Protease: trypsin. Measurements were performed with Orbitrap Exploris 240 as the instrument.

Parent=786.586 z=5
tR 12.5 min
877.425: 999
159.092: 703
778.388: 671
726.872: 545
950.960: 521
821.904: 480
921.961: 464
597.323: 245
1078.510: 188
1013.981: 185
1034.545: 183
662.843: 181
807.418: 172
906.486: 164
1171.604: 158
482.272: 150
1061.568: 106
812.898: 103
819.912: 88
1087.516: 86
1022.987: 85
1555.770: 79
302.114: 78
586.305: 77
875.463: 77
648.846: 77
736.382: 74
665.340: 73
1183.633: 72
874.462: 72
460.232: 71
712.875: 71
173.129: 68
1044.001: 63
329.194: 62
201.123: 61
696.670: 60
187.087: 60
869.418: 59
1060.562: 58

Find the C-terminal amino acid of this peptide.
It is arginine (R).

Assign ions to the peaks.
mz,ion
159.092,imm(W)
173.129,internal-SL-CO
201.123,internal-SL
302.114,internal-WD
329.194,y3
460.232,y4
482.272,b4
586.305,y10²⁺
597.323,b11²⁺
662.843,b12²⁺
665.340,y12²⁺
726.872,b13²⁺
736.382,y6
778.388,y14²⁺
807.418,y7
812.898,y15-H2O²⁺
819.912,b14²⁺
821.904,y15²⁺
877.425,b15²⁺
906.486,y8
921.961,y17²⁺
950.960,b16²⁺
1034.545,y9
1044.001,b17²⁺
1078.510,b18-H2O²⁺
1087.516,b18²⁺
1171.604,y10
1555.770,y14

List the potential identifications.
RLPDSGLRSPNMQWDFWSLSPESAHQVAYLMGPR [firm, 99%]

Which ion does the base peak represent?
mz=877.425; ion=b15²⁺; description=the first 15 residues (RLPDSGLRSPNMQWD), charge 2+

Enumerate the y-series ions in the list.
y3, y4, y6, y7, y8, y9, y10, y12, y14, y15 and y17.

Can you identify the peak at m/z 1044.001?
Ion: b17²⁺. m/z: 1044.001. Corresponds to the first 17 residues (RLPDSGLRSPNMQWDFW), charge 2+.

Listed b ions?
b4, b11, b12, b13, b14, b15, b16, b17 and b18.